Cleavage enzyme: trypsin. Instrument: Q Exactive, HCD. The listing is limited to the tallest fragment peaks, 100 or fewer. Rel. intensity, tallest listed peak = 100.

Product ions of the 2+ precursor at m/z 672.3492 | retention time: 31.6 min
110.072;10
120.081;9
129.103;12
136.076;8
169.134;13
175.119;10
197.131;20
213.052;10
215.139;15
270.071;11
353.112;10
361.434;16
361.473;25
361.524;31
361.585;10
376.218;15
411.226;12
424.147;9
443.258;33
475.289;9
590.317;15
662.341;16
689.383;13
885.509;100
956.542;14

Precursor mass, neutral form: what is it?
It is 1342.684 Da, since (m/z − 1.00728) × 2 gives that value.

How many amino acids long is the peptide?
13 residues.

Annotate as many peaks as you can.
{"376.218": "y3 +TQK", "475.289": "y4 +V", "590.317": "y5 +D", "689.383": "y6 +V", "885.509": "y8 +PV", "443.258": "y8++", "956.542": "y9 +A", "129.103": "y1-H2O", "213.052": "b2-NH3", "270.071": "b3-NH3", "169.134": "PV-CO internal", "197.131": "PV internal", "411.226": "PVVD internal"}

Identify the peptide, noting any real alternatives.
NDGTAPVVDVTQK
Conf.: confident, 99%